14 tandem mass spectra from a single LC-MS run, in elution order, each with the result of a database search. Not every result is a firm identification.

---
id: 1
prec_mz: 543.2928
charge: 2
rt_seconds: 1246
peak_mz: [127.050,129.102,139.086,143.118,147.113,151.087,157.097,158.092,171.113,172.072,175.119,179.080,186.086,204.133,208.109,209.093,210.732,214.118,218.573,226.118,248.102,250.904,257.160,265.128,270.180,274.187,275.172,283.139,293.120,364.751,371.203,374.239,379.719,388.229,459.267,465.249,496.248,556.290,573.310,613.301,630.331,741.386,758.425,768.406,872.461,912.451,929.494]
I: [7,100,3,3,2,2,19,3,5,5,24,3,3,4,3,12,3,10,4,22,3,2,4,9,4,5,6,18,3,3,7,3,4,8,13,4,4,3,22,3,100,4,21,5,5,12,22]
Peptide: GVGNKGNANVR (99%)
Marked peaks: 175.119 y(1) | 274.187 y(2) | 388.229 y(3) | 459.267 y(4) | 573.310 y(5) | 630.331 y(6) | 758.425 y(7) | 379.719 y(7)^2 | 929.494 y(9) | 465.249 y(9)^2 | 157.097 b(2) | 214.118 b(3) | 158.092 y(1)-NH3 | 257.160 y(2)-NH3 | 371.203 y(3)-NH3 | 613.301 y(6)-NH3 | 139.086 b(2)-H2O | 496.248 b(6)-NH3 | 129.102 a(2) | 172.072 int GN | 186.086 int NA

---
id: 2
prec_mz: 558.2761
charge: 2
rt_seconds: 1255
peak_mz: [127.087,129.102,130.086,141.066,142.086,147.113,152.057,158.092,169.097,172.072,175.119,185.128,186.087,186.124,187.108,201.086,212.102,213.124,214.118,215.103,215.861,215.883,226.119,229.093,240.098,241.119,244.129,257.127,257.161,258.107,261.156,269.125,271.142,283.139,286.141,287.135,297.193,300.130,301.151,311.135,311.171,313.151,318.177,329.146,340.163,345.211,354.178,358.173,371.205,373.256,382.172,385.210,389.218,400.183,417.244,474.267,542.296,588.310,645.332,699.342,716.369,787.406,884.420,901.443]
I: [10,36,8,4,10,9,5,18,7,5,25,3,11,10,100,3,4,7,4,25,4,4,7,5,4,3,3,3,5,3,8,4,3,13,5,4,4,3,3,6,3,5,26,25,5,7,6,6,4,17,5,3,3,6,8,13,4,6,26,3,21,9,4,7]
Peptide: DVNAAGNGVGNK (99%)
Marked peaks: 147.113 y(1) | 261.156 y(2) | 318.177 y(3) | 417.244 y(4) | 474.267 y(5) | 588.310 y(6) | 645.332 y(7) | 716.369 y(8) | 787.406 y(9) | 901.443 y(10) | 215.103 b(2) | 329.146 b(3) | 400.183 b(4) | 129.102 y(1)-H2O | 130.086 y(1)-NH3 | 244.129 y(2)-NH3 | 699.342 y(8)-NH3 | 884.420 y(10)-NH3 | 311.135 b(3)-H2O | 382.172 b(4)-H2O | 187.108 a(2) | 301.151 a(3) | 158.092 int NA-CO | 172.072 int GN | 186.087 int NA | 186.124 int VN-CO | 214.118 int VN | 229.093 int GNG | 257.127 int NAA | 271.142 int NGV | 300.130 int AGNG

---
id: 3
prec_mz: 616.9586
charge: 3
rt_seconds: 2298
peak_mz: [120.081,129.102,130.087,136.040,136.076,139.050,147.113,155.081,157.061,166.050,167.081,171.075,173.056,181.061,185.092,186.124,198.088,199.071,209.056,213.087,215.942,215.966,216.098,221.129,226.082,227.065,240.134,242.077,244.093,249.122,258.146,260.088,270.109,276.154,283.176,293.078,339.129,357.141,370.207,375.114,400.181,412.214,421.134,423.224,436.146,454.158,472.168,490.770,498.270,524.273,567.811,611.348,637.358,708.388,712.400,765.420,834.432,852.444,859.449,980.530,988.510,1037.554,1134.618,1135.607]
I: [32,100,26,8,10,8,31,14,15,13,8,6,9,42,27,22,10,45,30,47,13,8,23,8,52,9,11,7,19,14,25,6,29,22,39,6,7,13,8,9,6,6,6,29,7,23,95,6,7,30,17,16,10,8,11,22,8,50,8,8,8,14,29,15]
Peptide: unknown

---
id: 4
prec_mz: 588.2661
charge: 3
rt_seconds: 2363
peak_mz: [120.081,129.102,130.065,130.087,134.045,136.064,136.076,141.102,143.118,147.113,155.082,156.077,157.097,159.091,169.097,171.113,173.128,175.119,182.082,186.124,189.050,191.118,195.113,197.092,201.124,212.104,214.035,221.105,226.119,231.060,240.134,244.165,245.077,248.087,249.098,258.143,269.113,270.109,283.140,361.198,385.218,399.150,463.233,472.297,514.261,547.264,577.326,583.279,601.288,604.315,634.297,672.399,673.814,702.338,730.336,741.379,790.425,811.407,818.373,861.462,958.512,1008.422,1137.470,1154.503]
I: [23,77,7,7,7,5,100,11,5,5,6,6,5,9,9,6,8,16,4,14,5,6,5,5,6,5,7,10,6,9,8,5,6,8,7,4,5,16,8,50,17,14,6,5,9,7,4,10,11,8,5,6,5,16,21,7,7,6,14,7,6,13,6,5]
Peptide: [Acetyl]-SSSENATTAAASDNAAPR (40%) / something unlisted (60%)
Marked peaks: 175.119 y(1) | 730.336 y(7) | 463.233 y(10)-H2O^2

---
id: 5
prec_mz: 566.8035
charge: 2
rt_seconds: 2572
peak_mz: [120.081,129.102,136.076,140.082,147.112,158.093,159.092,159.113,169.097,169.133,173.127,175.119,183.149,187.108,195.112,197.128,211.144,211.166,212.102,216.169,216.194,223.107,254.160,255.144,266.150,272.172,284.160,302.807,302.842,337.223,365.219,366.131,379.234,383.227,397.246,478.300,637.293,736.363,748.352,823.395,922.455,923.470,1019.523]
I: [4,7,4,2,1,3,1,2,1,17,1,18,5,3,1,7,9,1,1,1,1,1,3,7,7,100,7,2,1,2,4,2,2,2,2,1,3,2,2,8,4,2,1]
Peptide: LPTFSDVTPR (90%)
Marked peaks: 175.119 y(1) | 272.172 y(2) | 922.455 y(8) | 1019.523 y(9) | 211.144 b(2) | 158.093 y(1)-NH3 | 254.160 y(2)-H2O | 255.144 y(2)-NH3 | 183.149 a(2) | 120.081 F immonium

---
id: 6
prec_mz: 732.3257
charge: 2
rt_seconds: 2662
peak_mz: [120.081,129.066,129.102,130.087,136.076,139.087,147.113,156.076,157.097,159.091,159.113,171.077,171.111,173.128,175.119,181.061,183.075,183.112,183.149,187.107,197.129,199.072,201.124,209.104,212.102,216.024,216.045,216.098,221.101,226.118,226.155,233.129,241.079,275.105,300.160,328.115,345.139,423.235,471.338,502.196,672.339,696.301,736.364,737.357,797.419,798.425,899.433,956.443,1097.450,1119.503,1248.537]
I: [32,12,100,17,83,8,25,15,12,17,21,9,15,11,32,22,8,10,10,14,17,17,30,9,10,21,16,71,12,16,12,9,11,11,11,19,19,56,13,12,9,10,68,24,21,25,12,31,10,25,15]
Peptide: SQEYGYPTDFTR (99%)
Marked peaks: 175.119 y(1) | 423.235 y(3) | 736.364 y(6) | 899.433 y(7) | 956.443 y(8) | 1119.503 y(9) | 1248.537 y(10) | 216.098 b(2) | 345.139 b(3) | 199.072 b(2)-NH3 | 328.115 b(3)-NH3 | 120.081 F immonium | 136.076 Y immonium

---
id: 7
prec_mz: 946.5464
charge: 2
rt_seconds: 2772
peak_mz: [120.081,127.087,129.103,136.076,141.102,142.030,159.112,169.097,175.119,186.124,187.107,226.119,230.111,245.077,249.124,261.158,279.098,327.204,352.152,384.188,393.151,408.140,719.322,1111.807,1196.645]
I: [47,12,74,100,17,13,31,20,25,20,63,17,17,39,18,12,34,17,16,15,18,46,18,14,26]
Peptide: unidentified

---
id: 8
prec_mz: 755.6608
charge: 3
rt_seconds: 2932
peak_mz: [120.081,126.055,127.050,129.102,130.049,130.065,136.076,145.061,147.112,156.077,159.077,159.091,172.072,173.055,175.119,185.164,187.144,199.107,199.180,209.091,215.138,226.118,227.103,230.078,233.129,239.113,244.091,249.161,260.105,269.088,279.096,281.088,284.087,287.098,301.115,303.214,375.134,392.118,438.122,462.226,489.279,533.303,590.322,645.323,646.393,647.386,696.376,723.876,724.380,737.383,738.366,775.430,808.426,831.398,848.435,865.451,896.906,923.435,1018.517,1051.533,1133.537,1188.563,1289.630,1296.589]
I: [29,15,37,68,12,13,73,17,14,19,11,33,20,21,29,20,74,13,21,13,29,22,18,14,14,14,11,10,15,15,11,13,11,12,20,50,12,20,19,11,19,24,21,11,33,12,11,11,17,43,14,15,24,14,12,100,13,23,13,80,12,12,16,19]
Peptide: GDNGEMQDETHWGAFTADRK (99%)
Marked peaks: 147.112 y(1) | 303.214 y(2) | 489.279 y(4) | 590.322 y(5) | 737.383 y(6) | 808.426 y(7) | 865.451 y(8) | 1051.533 y(9) | 1289.630 y(11) | 645.323 y(11)^2 | 831.398 y(14)^2 | 896.906 y(15)^2 | 173.055 b(2) | 287.098 b(3) | 129.102 y(1)-H2O | 848.435 y(8)-NH3 | 269.088 b(3)-H2O | 145.061 a(2) | 301.115 int NGE | 375.134 int MQD | 120.081 F immonium | 159.091 W immonium

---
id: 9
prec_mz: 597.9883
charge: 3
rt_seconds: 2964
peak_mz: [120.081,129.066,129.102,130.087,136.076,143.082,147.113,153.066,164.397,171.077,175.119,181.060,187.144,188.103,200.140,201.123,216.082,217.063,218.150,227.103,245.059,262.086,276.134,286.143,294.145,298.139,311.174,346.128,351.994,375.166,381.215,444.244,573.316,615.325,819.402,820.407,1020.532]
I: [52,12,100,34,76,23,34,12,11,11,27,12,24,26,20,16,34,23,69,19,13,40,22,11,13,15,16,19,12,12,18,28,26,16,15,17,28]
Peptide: none found

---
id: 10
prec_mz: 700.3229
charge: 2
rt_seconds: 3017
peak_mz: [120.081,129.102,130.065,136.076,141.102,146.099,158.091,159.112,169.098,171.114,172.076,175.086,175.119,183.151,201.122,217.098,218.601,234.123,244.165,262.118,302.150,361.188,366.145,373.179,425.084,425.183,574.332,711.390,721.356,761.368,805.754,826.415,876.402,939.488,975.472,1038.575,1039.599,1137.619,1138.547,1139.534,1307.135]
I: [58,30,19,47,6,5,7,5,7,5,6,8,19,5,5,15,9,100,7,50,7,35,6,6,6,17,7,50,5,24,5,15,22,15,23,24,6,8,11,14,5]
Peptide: NFYVDGNNGPFR (90%)
Marked peaks: 175.119 y(1) | 761.368 y(7) | 876.402 y(8) | 975.472 y(9) | 1138.547 y(10) | 262.118 b(2) | 425.183 b(3) | 158.091 y(1)-NH3 | 234.123 a(2) | 302.150 int GPF | 120.081 F immonium | 136.076 Y immonium

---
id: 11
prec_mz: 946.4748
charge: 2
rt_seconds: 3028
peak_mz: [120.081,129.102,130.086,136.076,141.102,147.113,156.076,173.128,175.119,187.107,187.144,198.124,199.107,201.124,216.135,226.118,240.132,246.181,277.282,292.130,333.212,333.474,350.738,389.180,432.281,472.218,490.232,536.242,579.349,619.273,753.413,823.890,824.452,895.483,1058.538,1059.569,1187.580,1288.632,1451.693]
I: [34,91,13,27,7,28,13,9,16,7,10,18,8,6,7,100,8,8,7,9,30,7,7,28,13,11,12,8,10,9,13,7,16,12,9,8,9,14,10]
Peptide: SKPQYTEYAASSFVSVK (99%)
Marked peaks: 147.113 y(1) | 246.181 y(2) | 333.212 y(3) | 432.281 y(4) | 579.349 y(5) | 753.413 y(7) | 824.452 y(8) | 895.483 y(9) | 1058.538 y(10) | 1187.580 y(11) | 1288.632 y(12) | 1451.693 y(13) | 216.135 b(2) | 823.890 b(15)^2 | 129.102 y(1)-H2O | 130.086 y(1)-NH3 | 198.124 b(2)-H2O | 199.107 b(2)-NH3 | 490.232 b(8)-H2O^2 | 187.107 int VS | 226.118 int PQ | 292.130 int QY | 389.180 int PQY | 619.273 int PQYTE | 120.081 F immonium | 136.076 Y immonium

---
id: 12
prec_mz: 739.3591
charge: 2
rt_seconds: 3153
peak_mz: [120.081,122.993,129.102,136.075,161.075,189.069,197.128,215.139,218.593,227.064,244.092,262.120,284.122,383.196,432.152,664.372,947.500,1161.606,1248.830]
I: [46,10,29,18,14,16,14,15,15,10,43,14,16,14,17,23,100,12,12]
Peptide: GMQDVPADVVFGSR (90%)
Marked peaks: 664.372 y(6) | 947.500 y(9) | 1161.606 y(11) | 189.069 b(2) | 432.152 b(4) | 161.075 a(2) | 197.128 int VP | 244.092 int QD | 284.122 int PAD | 120.081 F immonium

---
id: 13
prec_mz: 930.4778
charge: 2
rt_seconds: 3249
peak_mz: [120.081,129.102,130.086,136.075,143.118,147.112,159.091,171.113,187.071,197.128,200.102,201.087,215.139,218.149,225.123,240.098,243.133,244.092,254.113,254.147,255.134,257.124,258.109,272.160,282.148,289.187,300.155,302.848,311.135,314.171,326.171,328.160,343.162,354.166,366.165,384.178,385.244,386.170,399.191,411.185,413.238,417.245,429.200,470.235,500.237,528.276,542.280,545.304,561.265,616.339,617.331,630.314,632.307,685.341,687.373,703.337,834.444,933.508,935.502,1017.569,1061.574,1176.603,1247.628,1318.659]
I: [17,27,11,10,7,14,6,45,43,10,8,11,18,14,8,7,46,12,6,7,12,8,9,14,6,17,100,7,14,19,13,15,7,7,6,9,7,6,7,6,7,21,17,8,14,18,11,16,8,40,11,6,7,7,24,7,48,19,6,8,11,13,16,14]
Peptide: LGELEAADQVFAAQQAAK (99%)
Marked peaks: 147.112 y(1) | 218.149 y(2) | 289.187 y(3) | 417.245 y(4) | 545.304 y(5) | 616.339 y(6) | 687.373 y(7) | 834.444 y(8) | 933.508 y(9) | 1061.574 y(10) | 1176.603 y(11) | 1247.628 y(12) | 1318.659 y(13) | 171.113 b(2) | 300.155 b(3) | 413.238 b(4) | 542.280 b(5) | 129.102 y(1)-H2O | 130.086 y(1)-NH3 | 528.276 y(5)-NH3 | 282.148 b(3)-H2O | 143.118 a(2) | 272.160 a(3) | 385.244 a(4) | 187.071 int GE | 200.102 int AQ | 201.087 int EA | 215.139 int EL-CO | 225.123 int EL-H2O | 243.133 int EL | 244.092 int DQ | 257.124 int QQ | 258.109 int AAD | 314.171 int LEA | 328.160 int AQQ | 343.162 int DQV | 120.081 F immonium

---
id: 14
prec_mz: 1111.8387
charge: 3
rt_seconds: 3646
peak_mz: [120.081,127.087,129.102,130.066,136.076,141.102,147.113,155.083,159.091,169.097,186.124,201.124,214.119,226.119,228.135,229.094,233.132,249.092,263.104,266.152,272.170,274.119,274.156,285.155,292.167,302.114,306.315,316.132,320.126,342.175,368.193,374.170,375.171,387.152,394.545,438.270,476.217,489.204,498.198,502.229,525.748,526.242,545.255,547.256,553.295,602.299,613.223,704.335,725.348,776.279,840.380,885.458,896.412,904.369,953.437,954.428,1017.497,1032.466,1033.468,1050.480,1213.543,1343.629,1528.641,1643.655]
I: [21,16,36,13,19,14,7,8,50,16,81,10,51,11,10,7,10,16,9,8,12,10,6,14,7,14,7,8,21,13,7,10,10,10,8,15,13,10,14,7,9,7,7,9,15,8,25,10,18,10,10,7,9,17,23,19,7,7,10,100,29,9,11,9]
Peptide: NVATM[Oxidation]INNLGFDGVDIDWEYPGGNGDDYKK (90%)
Marked peaks: 147.113 y(1) | 438.270 y(3) | 553.295 y(4) | 725.348 y(6) | 896.412 y(8) | 953.437 y(9) | 1050.480 y(10) | 525.748 y(10)^2 | 1213.543 y(11) | 1528.641 y(13) | 214.119 b(2) | 285.155 b(3) | 129.102 y(1)-H2O | 1032.466 y(10)-H2O | 1033.468 y(10)-NH3 | 368.193 b(4)-H2O | 186.124 a(2) | 127.087 int PG-CO | 155.083 int PG | 228.135 int IN | 229.094 int NN | 249.092 int TM[Oxidation] | 263.104 int FD | 274.119 int DW-CO | 292.167 int YK | 302.114 int DW | 316.132 int WE | 320.126 int ATM[Oxidation] | 342.175 int INN | 375.171 int M[Oxidation]IN | 387.152 int DGVD | 476.217 int TM[Oxidation]IN | 120.081 F immonium | 136.076 Y immonium | 159.091 W immonium

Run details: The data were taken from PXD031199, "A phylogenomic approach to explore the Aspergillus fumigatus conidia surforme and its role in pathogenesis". Experimental condition: material: conidial surface peptides (trypsin shaving); medium: potato dextrose agar. The enzyme used for digestion was trypsin. The mass spectrometer was Q Exactive HF.